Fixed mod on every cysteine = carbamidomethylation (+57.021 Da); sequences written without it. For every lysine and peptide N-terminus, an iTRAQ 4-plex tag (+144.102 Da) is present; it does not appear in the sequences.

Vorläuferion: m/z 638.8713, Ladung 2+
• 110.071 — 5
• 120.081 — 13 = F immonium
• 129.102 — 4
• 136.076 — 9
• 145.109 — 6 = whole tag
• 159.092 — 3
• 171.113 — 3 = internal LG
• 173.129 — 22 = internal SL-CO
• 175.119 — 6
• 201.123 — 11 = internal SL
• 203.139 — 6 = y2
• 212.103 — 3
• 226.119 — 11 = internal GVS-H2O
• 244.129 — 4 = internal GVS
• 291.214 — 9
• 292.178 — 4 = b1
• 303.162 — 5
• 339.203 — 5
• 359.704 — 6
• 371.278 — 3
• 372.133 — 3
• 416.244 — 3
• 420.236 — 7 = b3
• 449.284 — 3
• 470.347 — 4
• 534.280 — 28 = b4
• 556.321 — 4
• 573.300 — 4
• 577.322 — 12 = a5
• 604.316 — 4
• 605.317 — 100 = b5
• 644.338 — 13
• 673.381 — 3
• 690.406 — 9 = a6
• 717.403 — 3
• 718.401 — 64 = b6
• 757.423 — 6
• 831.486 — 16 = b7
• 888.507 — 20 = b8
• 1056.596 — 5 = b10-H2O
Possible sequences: {"FGANAILGVSLA": "99%"}
Mods: only the fixed ones
Chemical formula: C56[13C]3H97N14[15N]O16
Matched intensity: 76%
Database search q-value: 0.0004
Measured neutral mass: 1275.728 Da
Cleavage: one end was not made by the enzyme
Order not shown by the fragments: G2-A3, V9-S10, L11-A12

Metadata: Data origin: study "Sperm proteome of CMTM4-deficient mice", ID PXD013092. The sample was sourced from Mus musculus. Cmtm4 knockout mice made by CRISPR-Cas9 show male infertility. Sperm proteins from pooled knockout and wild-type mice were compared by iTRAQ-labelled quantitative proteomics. Sample conditions: material: sperm; itraq mix: Cmtm4 knockout and wild type. Digestion: trypsin. Mass spectrometer: Q Exactive.